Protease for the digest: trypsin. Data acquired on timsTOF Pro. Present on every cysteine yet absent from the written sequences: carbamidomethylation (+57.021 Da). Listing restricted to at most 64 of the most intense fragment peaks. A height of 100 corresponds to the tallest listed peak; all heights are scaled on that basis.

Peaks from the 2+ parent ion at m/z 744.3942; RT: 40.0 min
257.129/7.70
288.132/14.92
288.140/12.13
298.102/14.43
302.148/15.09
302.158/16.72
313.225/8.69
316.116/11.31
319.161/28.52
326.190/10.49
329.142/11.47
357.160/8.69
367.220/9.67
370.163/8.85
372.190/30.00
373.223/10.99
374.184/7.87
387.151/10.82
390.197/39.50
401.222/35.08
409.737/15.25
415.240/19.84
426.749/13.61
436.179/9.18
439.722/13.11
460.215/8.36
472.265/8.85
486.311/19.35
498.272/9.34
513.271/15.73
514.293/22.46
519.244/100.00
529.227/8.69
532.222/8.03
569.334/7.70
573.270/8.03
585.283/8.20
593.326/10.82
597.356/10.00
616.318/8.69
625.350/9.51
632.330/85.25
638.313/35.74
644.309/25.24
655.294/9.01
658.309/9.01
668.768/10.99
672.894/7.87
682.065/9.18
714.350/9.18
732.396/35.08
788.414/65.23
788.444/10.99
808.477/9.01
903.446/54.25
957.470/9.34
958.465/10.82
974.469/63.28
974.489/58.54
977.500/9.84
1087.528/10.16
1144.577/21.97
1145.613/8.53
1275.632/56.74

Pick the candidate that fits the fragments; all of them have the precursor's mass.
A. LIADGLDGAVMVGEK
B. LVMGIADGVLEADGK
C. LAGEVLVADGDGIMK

B (LVMGIADGVLEADGK). Tally of matched b and y ions: 0 for A, 11 for B and 0 for C.

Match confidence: 99%
What each peak is:
319.161: y3
390.197: y4
519.244: y5
632.330: y6
788.414: y8
903.446: y9
974.489: y10
1144.577: y12
1275.632: y13
638.313: y13²⁺
401.222: b4
372.190: y4-H2O
957.470: y10-NH3
326.190: b3-H2O
288.140: internal-VMG
298.102: internal-EAD-H2O
316.116: internal-EAD
958.465: y10-NH3 iso1